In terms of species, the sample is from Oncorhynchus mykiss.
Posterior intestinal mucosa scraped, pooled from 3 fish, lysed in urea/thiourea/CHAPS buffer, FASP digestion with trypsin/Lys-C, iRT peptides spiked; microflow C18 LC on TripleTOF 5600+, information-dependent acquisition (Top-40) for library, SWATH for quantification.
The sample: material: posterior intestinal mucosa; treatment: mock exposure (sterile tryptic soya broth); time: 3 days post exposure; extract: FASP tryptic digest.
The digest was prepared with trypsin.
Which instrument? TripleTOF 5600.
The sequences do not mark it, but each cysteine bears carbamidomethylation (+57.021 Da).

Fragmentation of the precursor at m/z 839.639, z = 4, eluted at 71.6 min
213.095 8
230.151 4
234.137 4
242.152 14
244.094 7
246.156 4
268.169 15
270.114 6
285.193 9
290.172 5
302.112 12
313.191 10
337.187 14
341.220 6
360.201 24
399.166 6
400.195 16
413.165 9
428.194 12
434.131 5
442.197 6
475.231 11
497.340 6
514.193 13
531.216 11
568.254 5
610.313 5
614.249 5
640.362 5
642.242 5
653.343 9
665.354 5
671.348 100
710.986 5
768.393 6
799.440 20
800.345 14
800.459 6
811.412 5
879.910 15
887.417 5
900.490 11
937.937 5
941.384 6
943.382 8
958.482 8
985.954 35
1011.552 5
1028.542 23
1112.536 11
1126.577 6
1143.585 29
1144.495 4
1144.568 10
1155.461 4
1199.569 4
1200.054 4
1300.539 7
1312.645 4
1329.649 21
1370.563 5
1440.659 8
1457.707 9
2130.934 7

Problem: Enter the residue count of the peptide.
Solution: Peptide length = 30 residues.

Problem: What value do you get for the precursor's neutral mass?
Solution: Take the m/z, subtract 1.00728, multiply what remains by 4, and you get 3354.527 Da.

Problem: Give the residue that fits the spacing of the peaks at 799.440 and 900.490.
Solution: Observed 101.050, residue mass 101.048, matched to threonine (T).

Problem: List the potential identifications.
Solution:
1. ALGALVDSCAPGLCPDWDQWDQTKPVDNAR - 99%

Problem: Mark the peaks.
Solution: 246.156 [y2+], 360.201 [y3+], 475.231 [y4+], 671.348 [y6+], 799.440 [y7+], 900.490 [y8+], 1028.542 [y9+], 1143.585 [y10+], 1329.649 [y11+], 1457.707 [y12+], 879.910 [y14++], 985.954 [y16++], 2130.934 [y17+], 710.986 [y17+++], 1199.569 [y20++], 242.152 [b3+], 313.191 [b4+], 640.362 [b7+], 887.417 [b9+], 958.482 [b10+], 1112.536 [b12+], 653.343 [y6-H2O+], 1312.645 [y11-NH3+], 1440.659 [y12-NH3+], 285.193 [a4+], 230.151 [TK internal], 244.094 [DQ internal], 302.112 [DW internal], 341.220 [GALV internal], 399.166 [PDW internal], 428.194 [PGLC internal], 434.131 [DSCA internal], 514.193 [PDWD internal]

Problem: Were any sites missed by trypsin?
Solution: Zero missed sites.

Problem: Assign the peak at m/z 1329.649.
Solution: The ion at m/z 1329.649 is y11+, corresponding to the last 11 residues (WDQTKPVDNAR), charge 1+.

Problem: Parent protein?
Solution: Filamin A (flna, A0A8C7P4Z3), residues 191 to 220; number of other genes with the same peptide: 1.